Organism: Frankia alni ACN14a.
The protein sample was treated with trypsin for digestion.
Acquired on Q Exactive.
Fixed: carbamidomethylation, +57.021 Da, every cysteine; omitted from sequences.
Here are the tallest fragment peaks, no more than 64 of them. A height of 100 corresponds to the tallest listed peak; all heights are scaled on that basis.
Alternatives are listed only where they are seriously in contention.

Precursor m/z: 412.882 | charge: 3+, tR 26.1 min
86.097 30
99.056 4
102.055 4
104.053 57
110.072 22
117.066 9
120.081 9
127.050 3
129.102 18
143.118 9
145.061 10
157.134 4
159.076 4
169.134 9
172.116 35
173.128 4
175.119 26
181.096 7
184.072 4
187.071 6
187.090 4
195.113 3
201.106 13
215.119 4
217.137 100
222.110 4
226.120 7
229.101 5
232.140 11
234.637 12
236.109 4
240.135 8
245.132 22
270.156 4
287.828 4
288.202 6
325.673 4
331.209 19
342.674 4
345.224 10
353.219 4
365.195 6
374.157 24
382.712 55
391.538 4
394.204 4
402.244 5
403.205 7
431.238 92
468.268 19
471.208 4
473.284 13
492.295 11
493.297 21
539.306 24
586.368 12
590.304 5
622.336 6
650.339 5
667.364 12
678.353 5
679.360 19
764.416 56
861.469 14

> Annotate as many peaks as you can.
y1 +R at 175.12; y3 +GV at 331.21; y4 +H at 468.27; y4²⁺ at 234.64; y5 +A at 539.31; y5²⁺ at 270.16; y6 +Q at 667.36; y7 +P at 764.42; y7²⁺ at 382.71; y8 +P at 861.47; y8²⁺ at 431.24; y8³⁺ at 287.83; b2 +MI at 245.13; y6-NH3 at 650.34; y6-NH3²⁺ at 325.67; a2 at 217.14; int. PP at 195.11; int. MP-CO at 201.11; int. PQ at 226.12; int. MP at 229.10; int. AHGV at 365.20; int. PQAHGV at 590.30; Imm-L/I at 86.10; Imm-M at 104.05; Imm-H at 110.07

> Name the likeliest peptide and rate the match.
MIMPPQAHGVR
Confidence: very high